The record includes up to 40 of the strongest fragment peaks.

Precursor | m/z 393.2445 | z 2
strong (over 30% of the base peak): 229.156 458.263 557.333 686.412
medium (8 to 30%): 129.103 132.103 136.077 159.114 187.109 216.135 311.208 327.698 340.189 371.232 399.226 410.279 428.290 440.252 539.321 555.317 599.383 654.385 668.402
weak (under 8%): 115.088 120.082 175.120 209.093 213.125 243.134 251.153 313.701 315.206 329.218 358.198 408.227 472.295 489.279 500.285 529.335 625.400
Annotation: y1+ (132.103), y2+ (229.156), y3+ (358.198), y5+ (599.383), y6+ (686.412), b2+ (187.109), b3+ (315.206), b4+ (428.290), b5+ (557.333), b6+ (654.385), b6++ (327.698), y3-H2O+ (340.189), y6-H2O+ (668.402), b4-H2O+ (410.279), b5-H2O+ (539.321), a2+ (159.114), a5+ (529.335), internal SK (216.135), internal LE (243.134), internal SKL-H2O (311.208), internal SKL (329.218), internal KLE (371.232), internal SKLE (458.263)
Peptide: VSKLEPL (prob. 0.99)
Monoisotopic mass: 784.4695 Da
Bonds covered: 6 of 6
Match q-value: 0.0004
Observed mass: 784.474 Da
Residues whose order the peaks leave open: none

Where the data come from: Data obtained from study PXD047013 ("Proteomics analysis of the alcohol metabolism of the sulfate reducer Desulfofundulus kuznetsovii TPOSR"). In terms of species, the sample is from Desulfofundulus sp. TPOSR. Conditions of this sample: strain: TPOSR (DSM 110707); genome: GCF_011393055.1; material: cells; time: mid-exponential phase. Proteins were cut into peptides with trypsin. Run on Orbitrap Exploris 480, fragmented with HCD.